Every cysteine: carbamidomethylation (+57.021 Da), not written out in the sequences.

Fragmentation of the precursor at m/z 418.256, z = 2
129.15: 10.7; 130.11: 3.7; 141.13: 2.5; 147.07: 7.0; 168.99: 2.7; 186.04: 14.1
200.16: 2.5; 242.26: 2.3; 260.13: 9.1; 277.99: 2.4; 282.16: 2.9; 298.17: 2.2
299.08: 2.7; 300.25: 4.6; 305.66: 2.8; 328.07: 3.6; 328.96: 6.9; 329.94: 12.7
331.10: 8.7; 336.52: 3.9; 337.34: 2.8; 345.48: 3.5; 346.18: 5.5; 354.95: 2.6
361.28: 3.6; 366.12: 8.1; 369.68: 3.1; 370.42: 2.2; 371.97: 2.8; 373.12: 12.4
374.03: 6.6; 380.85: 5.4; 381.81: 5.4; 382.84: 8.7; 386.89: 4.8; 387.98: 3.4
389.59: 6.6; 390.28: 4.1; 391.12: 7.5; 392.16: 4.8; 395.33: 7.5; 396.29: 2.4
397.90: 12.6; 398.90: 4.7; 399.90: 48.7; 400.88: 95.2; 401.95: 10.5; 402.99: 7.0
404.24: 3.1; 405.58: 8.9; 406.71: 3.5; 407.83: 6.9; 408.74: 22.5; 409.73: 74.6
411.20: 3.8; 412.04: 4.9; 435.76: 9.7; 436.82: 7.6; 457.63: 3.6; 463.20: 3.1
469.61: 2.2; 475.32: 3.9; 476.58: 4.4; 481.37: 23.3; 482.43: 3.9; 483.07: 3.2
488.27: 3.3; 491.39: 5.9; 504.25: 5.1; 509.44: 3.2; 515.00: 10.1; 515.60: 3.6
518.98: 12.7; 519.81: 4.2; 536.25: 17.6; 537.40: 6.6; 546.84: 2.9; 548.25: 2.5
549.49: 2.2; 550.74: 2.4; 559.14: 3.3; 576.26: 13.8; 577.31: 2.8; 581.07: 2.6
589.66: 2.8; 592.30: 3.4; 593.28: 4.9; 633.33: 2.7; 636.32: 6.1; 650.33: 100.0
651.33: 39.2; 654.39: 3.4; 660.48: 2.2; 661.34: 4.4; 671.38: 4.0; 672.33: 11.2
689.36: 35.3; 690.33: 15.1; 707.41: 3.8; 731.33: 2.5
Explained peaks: 147.07 -> y1 | 168.99 -> b2-NH3 | 186.04 -> b2 | 260.13 -> y2 | 282.16 -> b3-H2O | 373.12 -> y3 | 463.20 -> b4 | 536.25 -> y4 | 537.40 -> y4 isotope | 576.26 -> b5 | 577.31 -> b5 isotope | 633.33 -> y5-NH3 | 650.33 -> y5 | 651.33 -> y5 isotope | 671.38 -> b6-H2O | 672.33 -> b6-NH3 | 689.36 -> b6 | 690.33 -> b6 isotope
Likeliest peptide: GKNYLIK (99%)
Mods: none | Molecular formula: C39H66N10O10 | Bond coverage: 5 of 6 | Protein: Calreticulin (Q9STD3) | Protein's organism: Chlamydomonas reinhardtii | Neutral mass: 834.497 Da | Residues the ladder does not order: G1-K2

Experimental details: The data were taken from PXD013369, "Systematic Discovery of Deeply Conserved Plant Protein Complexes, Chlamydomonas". Material from Chlamydomonas reinhardtii was analysed. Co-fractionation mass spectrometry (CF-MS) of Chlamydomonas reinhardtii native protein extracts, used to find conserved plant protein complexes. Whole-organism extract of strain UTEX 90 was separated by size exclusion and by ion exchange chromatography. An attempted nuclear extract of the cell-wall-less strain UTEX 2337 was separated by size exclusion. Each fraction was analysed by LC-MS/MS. Conditions of this sample: run type: fraction series; material: whole cells; fraction: 50. Protease: trypsin. Dissociation method: CID. Fragment tolerance: 0.5 m/z.